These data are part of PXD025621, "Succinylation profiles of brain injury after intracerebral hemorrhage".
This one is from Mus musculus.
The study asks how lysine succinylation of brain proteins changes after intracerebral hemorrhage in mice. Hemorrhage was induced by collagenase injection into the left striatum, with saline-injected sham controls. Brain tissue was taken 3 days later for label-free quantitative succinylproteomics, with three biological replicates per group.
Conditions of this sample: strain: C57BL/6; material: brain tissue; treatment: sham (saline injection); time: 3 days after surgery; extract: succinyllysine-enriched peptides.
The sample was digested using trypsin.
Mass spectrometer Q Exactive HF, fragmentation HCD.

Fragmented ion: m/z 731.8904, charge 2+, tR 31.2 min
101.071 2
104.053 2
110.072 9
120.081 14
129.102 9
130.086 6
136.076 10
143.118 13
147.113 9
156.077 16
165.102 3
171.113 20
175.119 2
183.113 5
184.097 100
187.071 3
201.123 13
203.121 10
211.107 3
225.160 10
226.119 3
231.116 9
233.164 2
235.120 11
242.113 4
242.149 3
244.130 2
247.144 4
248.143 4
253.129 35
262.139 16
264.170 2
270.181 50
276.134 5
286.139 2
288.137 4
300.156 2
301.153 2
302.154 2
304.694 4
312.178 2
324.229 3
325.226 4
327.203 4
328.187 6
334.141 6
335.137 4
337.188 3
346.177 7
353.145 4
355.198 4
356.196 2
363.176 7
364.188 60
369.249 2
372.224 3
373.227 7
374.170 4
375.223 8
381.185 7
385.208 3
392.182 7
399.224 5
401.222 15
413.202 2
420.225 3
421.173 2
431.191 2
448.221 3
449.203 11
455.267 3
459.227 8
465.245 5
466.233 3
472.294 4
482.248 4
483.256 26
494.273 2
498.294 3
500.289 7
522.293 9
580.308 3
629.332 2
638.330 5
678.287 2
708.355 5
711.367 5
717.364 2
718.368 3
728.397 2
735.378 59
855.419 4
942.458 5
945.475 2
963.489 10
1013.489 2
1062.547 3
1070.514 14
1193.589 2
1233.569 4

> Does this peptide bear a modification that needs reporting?
Yes, the peptide carries succinylation on K6.

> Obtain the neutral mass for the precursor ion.
Subtract 1.00728 from the m/z and multiply the result by 2: 1461.766 Da.

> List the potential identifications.
GLVMVK[Succinyl]PGSIQPH - 90%

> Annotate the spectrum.
156.077,y1
253.129,y2
381.185,y3
494.273,y4
638.330,y6
735.378,y7
963.489,y8
482.248,y8^2
1062.547,y9
1193.589,y10
171.113,b2
270.181,b3
401.222,b4
500.289,b5
728.397,b6
235.120,y2-H2O
363.176,y3-H2O
717.364,y7-H2O
945.475,y8-H2O
143.118,a2
373.227,a4
472.294,a5
242.113,int. PGS
355.198,int. PGSI
459.227,int. MVK[Succinyl]
483.256,int. PGSIQ
580.308,int. PGSIQP
101.071,Q immonium
104.053,M immonium
110.072,H immonium

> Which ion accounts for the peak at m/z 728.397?
You are looking at b6 at m/z 728.397, which corresponds to the first 6 residues (GLVMVK), charge 1+.

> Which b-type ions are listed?
b2, b3, b4, b5 and b6.